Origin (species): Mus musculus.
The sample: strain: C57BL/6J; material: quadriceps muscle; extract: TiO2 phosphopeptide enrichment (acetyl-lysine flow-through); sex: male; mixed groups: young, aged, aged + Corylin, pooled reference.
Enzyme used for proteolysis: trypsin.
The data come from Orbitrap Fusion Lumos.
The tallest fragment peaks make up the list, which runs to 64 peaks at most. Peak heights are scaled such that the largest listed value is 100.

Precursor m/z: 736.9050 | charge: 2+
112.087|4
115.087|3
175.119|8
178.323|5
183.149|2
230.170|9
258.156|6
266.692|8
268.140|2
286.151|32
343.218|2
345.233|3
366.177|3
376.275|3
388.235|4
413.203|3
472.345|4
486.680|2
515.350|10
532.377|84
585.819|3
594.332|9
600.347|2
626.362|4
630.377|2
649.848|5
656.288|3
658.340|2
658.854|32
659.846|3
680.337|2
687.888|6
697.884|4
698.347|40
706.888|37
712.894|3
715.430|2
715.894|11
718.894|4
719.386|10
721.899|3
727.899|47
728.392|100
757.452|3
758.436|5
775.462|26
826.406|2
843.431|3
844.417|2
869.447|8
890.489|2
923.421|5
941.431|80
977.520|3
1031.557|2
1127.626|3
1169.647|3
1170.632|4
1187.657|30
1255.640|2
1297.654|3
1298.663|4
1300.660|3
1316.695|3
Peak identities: 175.119 = y1+ +R | 532.377 = y2+ +K[TMT6plex] | 775.462 = y4+ +QD | 890.489 = y5+ +D | 977.520 = y6+ +S | 1187.657 = y8+ +PL | 594.332 = y8++ | 286.151 = b2+ +[Acetyl]-SR | 698.347 = b6+ | 826.406 = b7+ +Q | 941.431 = b8+ +D | 649.848 = b9++ +K[TMT6plex] | 515.350 = y2-NH3+ | 630.377 = y3-NH3+ | 757.452 = y4-H2O+ | 758.436 = y4-NH3+ | 1169.647 = y8-H2O+ | 1170.632 = y8-NH3+ | 585.819 = y8-NH3++ | 268.140 = b2-H2O+ | 366.177 = b3-NH3+ | 680.337 = b6-H2O+ | 923.421 = b8-H2O+ | 258.156 = a2+ | 727.899 = parent-H2O++ | 728.392 = parent-NH3++ | 413.203 = int(PLSD) | 656.288 = int(PLSDQD) | 112.087 = imm R-NH3 | 230.170 = intact tag
Assignment: [Acetyl]-SRPLSDQDK[TMT6plex]R
Confidence: 99%
Theoretical neutral mass: 1471.7946 Da
Intensity explained: 74%
Backbone bonds with an ion: 7 of 9
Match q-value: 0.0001
Protein match: Glycogen phosphorylase, muscle form (Pygm, Q9WUB3)
Location: 2-11
Organism: Mus musculus
Precursor neutral mass: 1471.795 Da